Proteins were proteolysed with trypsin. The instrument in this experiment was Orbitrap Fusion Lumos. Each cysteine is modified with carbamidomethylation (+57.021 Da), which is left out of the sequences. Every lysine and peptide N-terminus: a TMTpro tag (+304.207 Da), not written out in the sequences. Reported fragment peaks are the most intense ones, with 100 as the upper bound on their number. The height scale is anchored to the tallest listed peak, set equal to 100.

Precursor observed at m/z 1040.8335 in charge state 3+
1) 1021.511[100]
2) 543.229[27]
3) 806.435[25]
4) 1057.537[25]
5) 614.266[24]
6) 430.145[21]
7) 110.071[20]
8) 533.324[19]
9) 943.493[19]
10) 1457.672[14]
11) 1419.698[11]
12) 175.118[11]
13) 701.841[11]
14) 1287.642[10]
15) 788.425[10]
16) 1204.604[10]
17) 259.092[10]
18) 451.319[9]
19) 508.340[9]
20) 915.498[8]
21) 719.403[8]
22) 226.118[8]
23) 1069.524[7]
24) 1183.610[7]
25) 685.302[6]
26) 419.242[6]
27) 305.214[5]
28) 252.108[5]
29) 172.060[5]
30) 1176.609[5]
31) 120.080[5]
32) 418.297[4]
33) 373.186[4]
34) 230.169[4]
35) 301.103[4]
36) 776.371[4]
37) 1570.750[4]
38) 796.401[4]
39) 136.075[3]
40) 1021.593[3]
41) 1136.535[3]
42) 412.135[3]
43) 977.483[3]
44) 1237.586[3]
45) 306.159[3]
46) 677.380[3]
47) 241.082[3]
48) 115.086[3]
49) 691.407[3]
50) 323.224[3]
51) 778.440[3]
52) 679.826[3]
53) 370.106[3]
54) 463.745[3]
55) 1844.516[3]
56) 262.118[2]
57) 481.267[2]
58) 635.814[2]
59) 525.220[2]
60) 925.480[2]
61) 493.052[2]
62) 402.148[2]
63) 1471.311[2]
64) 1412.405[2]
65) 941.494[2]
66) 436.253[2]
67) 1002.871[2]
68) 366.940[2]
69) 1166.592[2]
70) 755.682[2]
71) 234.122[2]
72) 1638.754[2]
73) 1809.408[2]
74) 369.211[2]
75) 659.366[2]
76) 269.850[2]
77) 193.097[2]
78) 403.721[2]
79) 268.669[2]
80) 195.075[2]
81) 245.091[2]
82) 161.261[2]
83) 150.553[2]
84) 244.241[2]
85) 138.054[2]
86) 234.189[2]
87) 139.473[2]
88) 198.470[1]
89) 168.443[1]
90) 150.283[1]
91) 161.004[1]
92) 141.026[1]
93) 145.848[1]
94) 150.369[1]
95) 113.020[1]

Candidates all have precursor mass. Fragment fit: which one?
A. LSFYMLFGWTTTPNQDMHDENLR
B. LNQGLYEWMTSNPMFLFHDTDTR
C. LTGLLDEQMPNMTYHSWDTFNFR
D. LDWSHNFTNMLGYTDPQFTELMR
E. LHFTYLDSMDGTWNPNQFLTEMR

D: LDWSHNFTNMLGYTDPQFTELMR. Number of matched b and y ions: 2 for A, 2 for B, 2 for C, 17 for D and 4 for E.

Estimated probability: 99%
Fragment matches: 175.118 -> y1+ | 306.159 -> y2+ | 419.242 -> y3+ | 796.401 -> y6+ | 1021.511 -> y8+ | 1136.535 -> y9+ | 1237.586 -> y10+ | 1457.672 -> y12+ | 1570.750 -> y13+ | 418.297 -> b1+ | 533.324 -> b2+ | 719.403 -> b3+ | 806.435 -> b4+ | 943.493 -> b5+ | 1057.537 -> b6+ | 1204.604 -> b7+ | 1419.698 -> b9+ | 788.425 -> b4-H2O+ | 925.480 -> b5-H2O+ | 1287.642 -> b8-H2O+ | 701.841 -> b9-NH3++ | 691.407 -> a3+ | 778.440 -> a4+ | 915.498 -> a5+ | 1176.609 -> a7+ | 226.118 -> PQ internal | 234.122 -> NF-CO internal | 252.108 -> HN internal | 262.118 -> NF internal | 373.186 -> PQF internal | 525.220 -> WSHN internal | 110.071 -> imm. H | 120.080 -> imm. F | 136.075 -> imm. Y | 305.214 -> intact tag